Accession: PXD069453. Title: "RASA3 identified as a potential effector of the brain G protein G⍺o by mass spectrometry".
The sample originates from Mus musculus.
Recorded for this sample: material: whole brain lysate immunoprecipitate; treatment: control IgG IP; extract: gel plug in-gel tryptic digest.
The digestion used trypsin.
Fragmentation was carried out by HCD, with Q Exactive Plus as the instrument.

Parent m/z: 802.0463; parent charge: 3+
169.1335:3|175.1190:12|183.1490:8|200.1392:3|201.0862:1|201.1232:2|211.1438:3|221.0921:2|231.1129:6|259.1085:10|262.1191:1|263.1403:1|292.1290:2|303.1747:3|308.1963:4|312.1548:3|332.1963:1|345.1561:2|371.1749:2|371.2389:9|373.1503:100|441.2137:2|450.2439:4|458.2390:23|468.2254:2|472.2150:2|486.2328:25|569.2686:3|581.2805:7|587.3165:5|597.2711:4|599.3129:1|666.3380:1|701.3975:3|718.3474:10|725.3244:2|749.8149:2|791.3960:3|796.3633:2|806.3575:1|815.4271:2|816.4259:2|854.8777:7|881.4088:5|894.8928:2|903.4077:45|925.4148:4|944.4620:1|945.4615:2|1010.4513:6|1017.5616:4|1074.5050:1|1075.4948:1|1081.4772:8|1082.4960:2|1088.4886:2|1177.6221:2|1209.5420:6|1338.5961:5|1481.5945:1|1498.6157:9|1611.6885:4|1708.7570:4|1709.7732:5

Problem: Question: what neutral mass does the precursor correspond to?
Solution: 2403.117 Da; that is (m/z − 1.00728) times 3.

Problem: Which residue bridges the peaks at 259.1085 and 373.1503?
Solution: Taking the difference yields 114.0418, in agreement with asparagine (N), residue mass 114.0429.

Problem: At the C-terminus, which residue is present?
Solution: That is arginine (R).

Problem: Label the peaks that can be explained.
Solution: 175.12 = y1 +R; 303.17 = y2 +Q; 450.24 = y3 +F; 581.28 = y4 +M; 718.35 = y5 +H; 881.41 = y6 +Y; 441.21 = y6++; 1010.45 = y7 +E; 1081.48 = y8 +A; 1209.54 = y9 +Q; 1338.60 = y10 +E; 1498.62 = y11 +C(cam); 749.81 = y11++; 1611.69 = y12 +I; 806.36 = y12++; 1708.76 = y13 +P; 854.88 = y13++; 903.41 = y14++ +P; 259.11 = b2 +(pyro)-QF; 373.15 = b3 +N; 486.23 = b4 +L; 599.31 = b5 +I; 1481.59 = y11-NH3; 894.89 = y14-NH3++; 468.23 = b4-H2O; 231.11 = a2; 345.16 = a3; 458.24 = a4; 796.36 = prec-NH3+++; 183.15 = int. IP-CO; 201.09 = int. AE; 211.14 = int. IP; 262.12 = int. FN; 308.20 = int. IPP; 371.17 = int. PIC(cam); 597.27 = int. PPIC(cam)E; 725.32 = int. PPIC(cam)EQ; 1709.77 = y13 isotope

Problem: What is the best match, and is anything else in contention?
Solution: (pyro)-QFNLIPPIC(cam)EQAEYHMFQR (99%)